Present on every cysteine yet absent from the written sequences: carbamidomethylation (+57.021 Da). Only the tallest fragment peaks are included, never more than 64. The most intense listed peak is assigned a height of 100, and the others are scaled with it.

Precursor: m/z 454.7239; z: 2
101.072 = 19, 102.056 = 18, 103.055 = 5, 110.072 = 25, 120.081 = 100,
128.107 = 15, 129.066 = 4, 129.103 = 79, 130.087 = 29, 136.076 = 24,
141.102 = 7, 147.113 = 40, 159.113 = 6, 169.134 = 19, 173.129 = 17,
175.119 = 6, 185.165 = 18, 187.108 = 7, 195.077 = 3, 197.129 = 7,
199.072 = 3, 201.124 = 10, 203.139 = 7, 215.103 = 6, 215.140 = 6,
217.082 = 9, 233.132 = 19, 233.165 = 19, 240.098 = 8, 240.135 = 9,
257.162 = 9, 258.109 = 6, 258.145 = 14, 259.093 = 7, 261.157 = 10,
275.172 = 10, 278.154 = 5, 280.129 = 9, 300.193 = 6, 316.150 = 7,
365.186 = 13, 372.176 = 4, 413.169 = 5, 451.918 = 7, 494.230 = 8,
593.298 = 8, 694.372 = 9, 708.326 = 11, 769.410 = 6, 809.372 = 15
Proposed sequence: VTDVESMK
Chance of being right: 99%
Precursor mass error: +1.3 ppm
Explained intensity: 36%
Bond coverage: 7 of 7
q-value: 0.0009
Source protein: Phospholipase B-like (PLBD1, A0A9L0S1D6)
Position in protein: 445-452
Species: Equus caballus
Measured neutral mass: 907.433 Da
Assignments:
y1+ 147.113
y2+ 278.154
y3+ 365.186
y4+ 494.230
y5+ 593.298
y6+ 708.326
y7+ 809.372
b2+ 201.124
b3+ 316.150
y1-H2O+ 129.103
y1-NH3+ 130.087
a2+ 173.129
E immonium 102.056

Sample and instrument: The sample was obtained from Equus caballus. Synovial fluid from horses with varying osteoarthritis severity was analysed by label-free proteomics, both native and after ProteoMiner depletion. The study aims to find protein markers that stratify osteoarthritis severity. Sample conditions: material: synovial fluid; extract: ProteoMiner depleted. Digestion was done with trypsin. Acquisition instrument: Q Exactive.